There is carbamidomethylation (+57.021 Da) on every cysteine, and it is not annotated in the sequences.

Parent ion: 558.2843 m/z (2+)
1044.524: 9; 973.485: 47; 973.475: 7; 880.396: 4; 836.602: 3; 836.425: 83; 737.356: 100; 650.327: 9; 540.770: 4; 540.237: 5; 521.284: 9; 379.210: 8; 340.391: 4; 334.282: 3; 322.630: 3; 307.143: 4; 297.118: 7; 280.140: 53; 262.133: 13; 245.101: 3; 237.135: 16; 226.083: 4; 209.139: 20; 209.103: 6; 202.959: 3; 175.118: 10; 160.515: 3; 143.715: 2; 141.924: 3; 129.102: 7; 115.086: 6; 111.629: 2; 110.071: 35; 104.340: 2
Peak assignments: y1+ = 175.118, y4+ = 521.284, y5+ = 650.327, y6+ = 737.356, y7+ = 836.425, y8+ = 973.485, y9+ = 1044.524, b3+ = 280.140, b4+ = 379.210, b3-H2O+ = 262.133, a2+ = 115.086, internal-AH = 209.103, internal-HV-CO = 209.139, internal-HV = 237.135, imm. H = 110.071
Proposed sequence: AAHVSEQFAR
P(correct): 0.99
Mods: none | Calculated monoisotopic mass: 1114.5520 Da | Precursor error: +1.9 ppm | Measured neutral mass: 1114.554 Da | Residues whose order the peaks leave open: Q7-A9

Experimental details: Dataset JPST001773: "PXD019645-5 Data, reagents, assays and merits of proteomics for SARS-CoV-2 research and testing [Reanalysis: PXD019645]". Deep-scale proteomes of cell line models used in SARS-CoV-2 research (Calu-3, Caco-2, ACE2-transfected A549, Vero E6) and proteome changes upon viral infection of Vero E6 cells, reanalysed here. Proteins were proteolysed with trypsin. The peptides were measured on Orbitrap Fusion Lumos.